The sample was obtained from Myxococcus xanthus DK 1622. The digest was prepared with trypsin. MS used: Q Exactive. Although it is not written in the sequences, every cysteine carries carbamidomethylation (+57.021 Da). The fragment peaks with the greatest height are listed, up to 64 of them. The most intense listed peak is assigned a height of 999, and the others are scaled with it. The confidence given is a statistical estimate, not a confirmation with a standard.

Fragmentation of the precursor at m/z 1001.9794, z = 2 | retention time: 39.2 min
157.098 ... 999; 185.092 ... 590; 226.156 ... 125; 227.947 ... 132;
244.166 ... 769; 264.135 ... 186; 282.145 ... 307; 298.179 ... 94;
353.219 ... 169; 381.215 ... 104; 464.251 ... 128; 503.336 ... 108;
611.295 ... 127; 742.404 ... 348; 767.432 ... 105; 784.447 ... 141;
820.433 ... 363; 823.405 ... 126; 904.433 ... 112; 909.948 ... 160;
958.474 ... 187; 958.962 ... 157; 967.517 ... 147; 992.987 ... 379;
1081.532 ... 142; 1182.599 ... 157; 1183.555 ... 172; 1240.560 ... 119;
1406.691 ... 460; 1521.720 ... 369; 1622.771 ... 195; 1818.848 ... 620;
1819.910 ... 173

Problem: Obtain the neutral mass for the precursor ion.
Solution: (m/z − 1.00728) × 2 = 2001.944 Da.

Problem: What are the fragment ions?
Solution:
- a2, 157.098
- y2, 244.166
- y17, 1818.848
- b2, 185.092
- y13, 1406.691
- prec-H2O++, 992.987
- y14, 1521.720
- y8, 820.433
- b3, 282.145
- y15, 1622.771
- y18++, 958.474
- b3-H2O, 264.135
- b11, 1183.555
- y17++, 909.948
- y11, 1182.599
- y9, 967.517
- y10, 1081.532
- b5-H2O, 464.251
- y2-H2O, 226.156
- b12, 1240.560
- b9-H2O, 904.433
- b4, 381.215
- int(PVT), 298.179

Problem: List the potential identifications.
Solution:
#1 SPPVTN[Deamidated]SHTNFGPYTGTPK [99%]

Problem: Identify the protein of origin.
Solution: Membrane protein (MXAN_6083, Q1CZF5), residues 2 to 20.

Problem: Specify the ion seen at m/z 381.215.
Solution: The signal at m/z 381.215 is annotated b4: the first 4 residues (SPPV), charge 1+.